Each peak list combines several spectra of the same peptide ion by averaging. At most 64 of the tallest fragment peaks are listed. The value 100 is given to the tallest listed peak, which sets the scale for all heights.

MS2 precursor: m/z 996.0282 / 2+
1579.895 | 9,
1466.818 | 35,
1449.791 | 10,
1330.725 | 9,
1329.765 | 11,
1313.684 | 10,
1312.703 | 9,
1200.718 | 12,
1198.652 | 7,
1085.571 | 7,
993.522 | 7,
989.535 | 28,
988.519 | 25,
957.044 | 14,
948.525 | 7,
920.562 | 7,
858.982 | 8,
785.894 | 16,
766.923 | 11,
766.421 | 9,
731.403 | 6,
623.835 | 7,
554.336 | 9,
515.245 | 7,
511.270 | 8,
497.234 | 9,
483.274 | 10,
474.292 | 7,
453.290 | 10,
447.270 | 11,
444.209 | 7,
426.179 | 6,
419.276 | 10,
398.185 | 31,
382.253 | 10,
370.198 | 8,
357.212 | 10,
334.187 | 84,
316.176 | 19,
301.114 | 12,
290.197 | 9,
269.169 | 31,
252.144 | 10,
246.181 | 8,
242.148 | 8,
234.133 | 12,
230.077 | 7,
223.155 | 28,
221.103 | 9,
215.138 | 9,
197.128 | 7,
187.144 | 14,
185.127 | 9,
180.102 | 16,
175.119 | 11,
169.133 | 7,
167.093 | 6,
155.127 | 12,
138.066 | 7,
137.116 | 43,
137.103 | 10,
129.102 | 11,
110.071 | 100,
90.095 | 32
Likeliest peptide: L(+15.99)MHIHENR(+15.99)PGVLTALNK(+15.99), uncertain
Labelled peaks: 110.071 -> imm(H); 398.185 -> b3; 483.274 -> a4; 511.270 -> b4; 370.198 -> a3

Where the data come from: The sample material stems from Escherichia coli. Dissociation method: HCD.